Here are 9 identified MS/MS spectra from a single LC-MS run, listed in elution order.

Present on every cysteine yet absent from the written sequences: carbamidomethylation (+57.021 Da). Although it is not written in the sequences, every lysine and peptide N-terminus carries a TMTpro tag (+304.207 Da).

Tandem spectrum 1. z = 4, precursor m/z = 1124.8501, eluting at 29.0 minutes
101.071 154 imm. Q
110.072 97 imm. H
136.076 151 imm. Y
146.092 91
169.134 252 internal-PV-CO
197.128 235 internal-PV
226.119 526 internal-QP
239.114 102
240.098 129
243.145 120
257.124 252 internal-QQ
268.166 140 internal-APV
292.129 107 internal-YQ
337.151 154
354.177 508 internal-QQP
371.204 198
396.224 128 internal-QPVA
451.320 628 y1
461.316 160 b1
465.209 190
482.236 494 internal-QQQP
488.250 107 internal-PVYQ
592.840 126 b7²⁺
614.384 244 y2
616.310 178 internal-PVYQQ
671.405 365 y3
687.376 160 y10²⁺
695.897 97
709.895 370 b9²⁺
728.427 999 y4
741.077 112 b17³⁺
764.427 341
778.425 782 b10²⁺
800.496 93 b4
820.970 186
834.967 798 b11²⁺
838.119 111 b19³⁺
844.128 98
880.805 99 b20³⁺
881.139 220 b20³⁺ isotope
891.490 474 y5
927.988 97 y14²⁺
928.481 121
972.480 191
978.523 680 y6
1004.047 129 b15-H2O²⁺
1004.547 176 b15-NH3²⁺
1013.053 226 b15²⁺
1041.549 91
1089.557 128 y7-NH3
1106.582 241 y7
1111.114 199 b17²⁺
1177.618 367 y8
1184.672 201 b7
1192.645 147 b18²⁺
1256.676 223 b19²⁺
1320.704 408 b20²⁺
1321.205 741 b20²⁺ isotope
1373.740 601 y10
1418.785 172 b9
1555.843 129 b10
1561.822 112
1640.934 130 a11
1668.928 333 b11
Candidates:
- RPLEQQQPHHIPTSAPVYQQPQQQPVAQSYGGYK selected as M+2 (fairly confident, 90%)
Molecular formula: C189[13C]14H311N53[15N]4O58

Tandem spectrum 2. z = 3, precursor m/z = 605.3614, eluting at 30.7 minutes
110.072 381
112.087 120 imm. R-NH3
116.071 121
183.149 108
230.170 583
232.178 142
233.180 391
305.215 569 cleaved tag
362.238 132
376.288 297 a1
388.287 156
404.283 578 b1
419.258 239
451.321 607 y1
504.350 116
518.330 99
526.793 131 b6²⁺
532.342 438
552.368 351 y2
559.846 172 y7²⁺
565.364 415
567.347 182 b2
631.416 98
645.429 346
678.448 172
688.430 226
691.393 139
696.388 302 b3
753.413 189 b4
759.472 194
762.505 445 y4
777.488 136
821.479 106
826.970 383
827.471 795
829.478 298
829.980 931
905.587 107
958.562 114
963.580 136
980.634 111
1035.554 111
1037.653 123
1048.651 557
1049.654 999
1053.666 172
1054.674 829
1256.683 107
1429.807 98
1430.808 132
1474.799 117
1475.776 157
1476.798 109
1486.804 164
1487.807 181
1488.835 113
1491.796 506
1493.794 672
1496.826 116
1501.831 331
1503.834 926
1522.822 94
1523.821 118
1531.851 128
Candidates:
- VYEGE(me)RPLTK (fairly confident, 85%)
Molecular formula: C70[13C]14H138N16[15N]4O23

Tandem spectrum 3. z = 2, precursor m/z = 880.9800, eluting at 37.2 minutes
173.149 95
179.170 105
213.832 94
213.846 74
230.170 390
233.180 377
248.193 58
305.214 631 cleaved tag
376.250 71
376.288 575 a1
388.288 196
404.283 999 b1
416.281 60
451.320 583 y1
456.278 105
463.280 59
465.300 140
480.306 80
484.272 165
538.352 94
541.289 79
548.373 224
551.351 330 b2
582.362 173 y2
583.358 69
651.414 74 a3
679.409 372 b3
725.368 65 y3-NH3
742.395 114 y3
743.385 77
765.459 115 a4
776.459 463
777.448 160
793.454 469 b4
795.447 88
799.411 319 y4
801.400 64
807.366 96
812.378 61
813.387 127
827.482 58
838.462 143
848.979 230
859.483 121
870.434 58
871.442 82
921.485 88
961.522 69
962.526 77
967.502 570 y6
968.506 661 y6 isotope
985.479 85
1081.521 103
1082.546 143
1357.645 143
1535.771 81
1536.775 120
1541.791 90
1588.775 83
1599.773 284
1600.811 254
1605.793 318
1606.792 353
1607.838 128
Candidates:
- VFQNPAGCMK selected as M+1 (confident, 98%)
Molecular formula: C65[13C]14H128N16[15N]4O20S2

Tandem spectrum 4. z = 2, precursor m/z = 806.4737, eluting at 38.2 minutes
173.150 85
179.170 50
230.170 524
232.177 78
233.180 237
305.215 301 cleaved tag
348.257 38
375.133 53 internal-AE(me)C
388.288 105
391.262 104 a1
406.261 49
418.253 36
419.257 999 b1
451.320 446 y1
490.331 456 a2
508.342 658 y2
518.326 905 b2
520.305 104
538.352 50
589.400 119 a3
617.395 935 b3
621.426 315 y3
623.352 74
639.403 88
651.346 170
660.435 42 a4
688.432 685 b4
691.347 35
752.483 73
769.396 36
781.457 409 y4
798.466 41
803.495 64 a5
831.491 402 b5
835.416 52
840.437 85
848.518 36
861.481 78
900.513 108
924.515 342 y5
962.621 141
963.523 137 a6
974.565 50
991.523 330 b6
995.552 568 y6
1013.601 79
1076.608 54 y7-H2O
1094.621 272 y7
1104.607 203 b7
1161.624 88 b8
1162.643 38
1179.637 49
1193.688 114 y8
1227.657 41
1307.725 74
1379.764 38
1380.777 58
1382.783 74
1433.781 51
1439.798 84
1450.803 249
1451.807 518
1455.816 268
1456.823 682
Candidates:
- NVVAE(me)CLGK (fairly confident, 90%)
Molecular formula: C58[13C]14H124N14[15N]4O20S

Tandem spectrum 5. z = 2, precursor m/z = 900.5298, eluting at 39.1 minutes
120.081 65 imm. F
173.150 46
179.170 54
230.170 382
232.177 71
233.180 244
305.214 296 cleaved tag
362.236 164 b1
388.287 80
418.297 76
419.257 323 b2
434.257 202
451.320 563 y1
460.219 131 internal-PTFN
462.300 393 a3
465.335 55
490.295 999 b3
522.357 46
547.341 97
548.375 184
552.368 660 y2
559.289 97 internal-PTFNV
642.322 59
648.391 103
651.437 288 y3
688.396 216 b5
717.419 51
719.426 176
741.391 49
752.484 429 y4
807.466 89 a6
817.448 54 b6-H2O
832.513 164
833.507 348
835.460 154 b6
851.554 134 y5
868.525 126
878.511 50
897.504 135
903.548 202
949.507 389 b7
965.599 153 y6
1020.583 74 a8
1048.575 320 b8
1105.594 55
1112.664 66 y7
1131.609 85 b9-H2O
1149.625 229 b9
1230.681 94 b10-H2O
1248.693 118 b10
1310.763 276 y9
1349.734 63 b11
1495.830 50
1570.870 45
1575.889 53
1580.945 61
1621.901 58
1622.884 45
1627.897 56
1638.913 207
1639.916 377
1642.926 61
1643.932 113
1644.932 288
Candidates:
- GGAPTFNVTVTK (confident, 99%)
Molecular formula: C69[13C]14H136N16[15N]4O23 | Peptide ends: one end was not made by the enzyme

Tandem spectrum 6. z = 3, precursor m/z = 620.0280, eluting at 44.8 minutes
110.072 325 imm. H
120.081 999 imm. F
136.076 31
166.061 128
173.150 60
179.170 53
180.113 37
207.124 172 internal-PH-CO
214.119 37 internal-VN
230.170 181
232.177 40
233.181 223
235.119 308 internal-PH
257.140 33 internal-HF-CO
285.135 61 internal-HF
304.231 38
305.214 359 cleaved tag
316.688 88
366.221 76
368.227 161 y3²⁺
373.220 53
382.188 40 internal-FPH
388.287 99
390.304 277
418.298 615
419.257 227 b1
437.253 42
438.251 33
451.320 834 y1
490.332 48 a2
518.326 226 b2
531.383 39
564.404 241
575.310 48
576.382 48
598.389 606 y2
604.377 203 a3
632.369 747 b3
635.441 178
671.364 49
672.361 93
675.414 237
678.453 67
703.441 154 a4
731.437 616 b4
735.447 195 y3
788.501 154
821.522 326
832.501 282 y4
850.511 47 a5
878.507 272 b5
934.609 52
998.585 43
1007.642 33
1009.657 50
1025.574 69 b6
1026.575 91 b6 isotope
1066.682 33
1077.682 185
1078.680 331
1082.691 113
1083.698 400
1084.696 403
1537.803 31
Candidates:
- NVNVFFPHFK selected as M+1 (confident, 99%)
Molecular formula: C78[13C]14H135N17[15N]4O19

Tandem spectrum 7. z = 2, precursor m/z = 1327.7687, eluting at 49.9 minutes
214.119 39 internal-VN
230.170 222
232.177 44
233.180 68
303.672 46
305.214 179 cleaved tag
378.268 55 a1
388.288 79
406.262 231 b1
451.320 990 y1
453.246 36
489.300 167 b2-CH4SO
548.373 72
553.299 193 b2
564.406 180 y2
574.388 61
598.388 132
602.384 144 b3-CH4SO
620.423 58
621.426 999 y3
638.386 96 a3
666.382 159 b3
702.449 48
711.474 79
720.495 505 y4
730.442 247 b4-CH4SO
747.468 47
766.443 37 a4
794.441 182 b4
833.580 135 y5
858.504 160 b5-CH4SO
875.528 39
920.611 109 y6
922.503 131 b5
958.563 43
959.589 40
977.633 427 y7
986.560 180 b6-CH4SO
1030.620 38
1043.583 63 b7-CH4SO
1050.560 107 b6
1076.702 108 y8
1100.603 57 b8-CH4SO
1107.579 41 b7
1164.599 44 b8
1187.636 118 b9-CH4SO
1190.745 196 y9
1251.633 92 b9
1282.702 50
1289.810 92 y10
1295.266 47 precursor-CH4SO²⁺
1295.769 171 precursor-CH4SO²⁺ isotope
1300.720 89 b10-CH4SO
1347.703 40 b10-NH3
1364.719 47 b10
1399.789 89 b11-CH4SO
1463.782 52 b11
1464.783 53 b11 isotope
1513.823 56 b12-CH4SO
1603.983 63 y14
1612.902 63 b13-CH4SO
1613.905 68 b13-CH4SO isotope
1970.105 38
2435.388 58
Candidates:
- TM(ox)IQQQGGSIVNVGSIVGLK selected as M+1 (confident, 99%)
Molecular formula: C103[13C]14H203N27[15N]4O35S

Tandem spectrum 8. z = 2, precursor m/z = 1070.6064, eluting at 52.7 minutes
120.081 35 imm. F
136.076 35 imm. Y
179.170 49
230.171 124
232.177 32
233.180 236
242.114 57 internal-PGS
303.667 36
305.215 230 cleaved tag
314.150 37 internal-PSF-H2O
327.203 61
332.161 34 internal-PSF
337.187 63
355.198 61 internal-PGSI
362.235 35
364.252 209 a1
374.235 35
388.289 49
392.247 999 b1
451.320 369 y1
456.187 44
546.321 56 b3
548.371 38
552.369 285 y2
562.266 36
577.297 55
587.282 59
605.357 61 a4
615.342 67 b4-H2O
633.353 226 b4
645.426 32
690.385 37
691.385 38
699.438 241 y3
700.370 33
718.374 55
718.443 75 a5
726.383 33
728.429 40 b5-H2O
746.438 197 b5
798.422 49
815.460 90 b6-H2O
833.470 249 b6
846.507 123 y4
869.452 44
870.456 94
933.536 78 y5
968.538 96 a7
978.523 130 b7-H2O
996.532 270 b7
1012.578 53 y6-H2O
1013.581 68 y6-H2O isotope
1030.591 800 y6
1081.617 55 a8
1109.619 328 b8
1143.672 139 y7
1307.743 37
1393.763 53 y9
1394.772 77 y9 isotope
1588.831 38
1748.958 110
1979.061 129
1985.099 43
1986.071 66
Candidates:
- SPGSISYLPSFFTK selected as M+1 (confident, 99%)
Molecular formula: C89[13C]14H157N17[15N]4O27

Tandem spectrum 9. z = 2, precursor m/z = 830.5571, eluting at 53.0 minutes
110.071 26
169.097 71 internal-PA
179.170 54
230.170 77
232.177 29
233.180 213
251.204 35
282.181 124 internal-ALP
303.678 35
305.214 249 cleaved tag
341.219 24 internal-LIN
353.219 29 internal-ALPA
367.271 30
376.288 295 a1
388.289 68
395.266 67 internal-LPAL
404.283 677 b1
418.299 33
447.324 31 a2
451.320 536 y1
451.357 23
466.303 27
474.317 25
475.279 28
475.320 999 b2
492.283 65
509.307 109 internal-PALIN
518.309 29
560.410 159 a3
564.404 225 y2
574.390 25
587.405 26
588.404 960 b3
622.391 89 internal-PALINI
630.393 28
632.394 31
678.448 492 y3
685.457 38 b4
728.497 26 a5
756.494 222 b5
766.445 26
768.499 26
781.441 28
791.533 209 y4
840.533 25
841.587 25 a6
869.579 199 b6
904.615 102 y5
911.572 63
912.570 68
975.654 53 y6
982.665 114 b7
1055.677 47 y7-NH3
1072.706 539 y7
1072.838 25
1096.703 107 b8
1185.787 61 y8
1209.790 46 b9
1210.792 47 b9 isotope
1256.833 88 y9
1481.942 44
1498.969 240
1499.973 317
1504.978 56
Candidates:
- VALPALINIK (confident, 99%)
Molecular formula: C66[13C]14H140N14[15N]4O18 | Peptide ends: one end was not made by the enzyme

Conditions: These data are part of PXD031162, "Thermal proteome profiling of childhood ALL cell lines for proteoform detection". The biological source of the sample is Homo sapiens. Cells heated 3 min at 8 temperatures (41–63 °C), freeze-thaw lysis, soluble fraction digested with Lys-C/trypsin, TMTpro 16-plex labeled (two cell lines per set), HiRIEF fractionation (pI 3-10), nanoLC C18 on Q Exactive HF, DDA top5 HCD. Sample details: material: cells; health: childhood B cell precursor acute lymphoblastic leukemia; extract: soluble protein after heat treatment; fraction: 56. The protease used was trypsin. MS instrument: Q Exactive HF | fragmentation: HCD.